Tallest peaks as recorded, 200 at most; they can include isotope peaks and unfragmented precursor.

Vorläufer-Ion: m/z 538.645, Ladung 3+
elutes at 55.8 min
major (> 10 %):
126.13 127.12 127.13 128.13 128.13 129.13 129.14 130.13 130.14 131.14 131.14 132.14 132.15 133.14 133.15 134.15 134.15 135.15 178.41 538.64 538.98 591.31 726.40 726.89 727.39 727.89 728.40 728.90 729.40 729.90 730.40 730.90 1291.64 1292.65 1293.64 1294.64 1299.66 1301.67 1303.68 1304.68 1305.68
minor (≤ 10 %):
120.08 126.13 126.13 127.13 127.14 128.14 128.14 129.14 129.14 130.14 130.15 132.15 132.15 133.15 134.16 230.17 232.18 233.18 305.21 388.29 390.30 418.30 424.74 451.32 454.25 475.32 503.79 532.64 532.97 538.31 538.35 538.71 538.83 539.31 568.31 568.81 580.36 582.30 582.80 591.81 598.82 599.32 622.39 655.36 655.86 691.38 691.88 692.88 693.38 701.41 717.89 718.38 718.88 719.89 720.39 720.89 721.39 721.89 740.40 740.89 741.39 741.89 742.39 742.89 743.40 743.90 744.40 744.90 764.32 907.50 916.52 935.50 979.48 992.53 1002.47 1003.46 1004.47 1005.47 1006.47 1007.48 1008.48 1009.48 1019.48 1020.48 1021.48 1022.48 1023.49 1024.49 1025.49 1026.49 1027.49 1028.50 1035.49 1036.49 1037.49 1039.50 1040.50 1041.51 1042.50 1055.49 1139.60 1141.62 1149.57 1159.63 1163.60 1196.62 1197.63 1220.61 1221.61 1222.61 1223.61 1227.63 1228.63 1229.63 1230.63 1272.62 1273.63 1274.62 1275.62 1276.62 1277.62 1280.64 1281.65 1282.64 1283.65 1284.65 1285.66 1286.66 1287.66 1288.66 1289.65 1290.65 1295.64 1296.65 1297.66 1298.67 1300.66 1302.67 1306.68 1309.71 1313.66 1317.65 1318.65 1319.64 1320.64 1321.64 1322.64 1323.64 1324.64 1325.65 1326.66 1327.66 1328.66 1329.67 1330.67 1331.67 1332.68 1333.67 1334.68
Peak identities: 120.08: imm(F); 126.13: reporter; 126.13: reporter; 126.13: reporter; 127.12: reporter; 127.13: reporter; 127.13: reporter; 127.14: reporter; 128.13: reporter; 128.13: reporter; 128.14: reporter; 128.14: reporter; 129.13: reporter; 129.14: reporter; 129.14: reporter; 129.14: reporter; 130.13: reporter; 130.14: reporter; 130.14: reporter; 130.15: reporter; 131.14: reporter; 131.14: reporter; 132.14: reporter; 132.15: reporter; 132.15: reporter; 132.15: reporter; 133.14: reporter; 133.15: reporter; 133.15: reporter; 134.15: reporter; 134.15: reporter; 134.16: reporter; 135.15: reporter; 305.21: intact tag; 390.30: a1; 418.30: b1; 424.74: y4^2+; 451.32: y1; 475.32: b2; 532.64: parent-H2O^3+; 532.97: parent-H2O^3+ isotope; 538.64: parent^3+; 538.98: parent^3+ isotope; 539.31: parent^3+ 2nd isotope; 598.82: y8^2+; 599.32: y8^2+ isotope; 622.39: b3; 701.41: y3; 992.53: y6; 1139.60: y7; 1163.60: b8; 1196.62: y8; 1197.63: y8 isotope
Possible identities:
* (+304.21)-IGFGSFVEK(+304.21) plus a sodium ion in place of a proton (+21.982 Da), site not determined (0.35)
* (+304.21)-LGFGSFVEK(+304.21) plus a sodium ion in place of a proton (+21.982 Da), site not determined (0.05)
* something unlisted (0.60)
I/L variants: identical fragment masses.
Measured neutral mass: 1612.913 Da

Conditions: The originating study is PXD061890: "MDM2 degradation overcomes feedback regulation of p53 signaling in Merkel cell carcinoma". Source organism: Homo sapiens. The protease used was trypsin. The mass spectrometer used was Orbitrap Fusion Lumos, with HCD as the fragmentation method.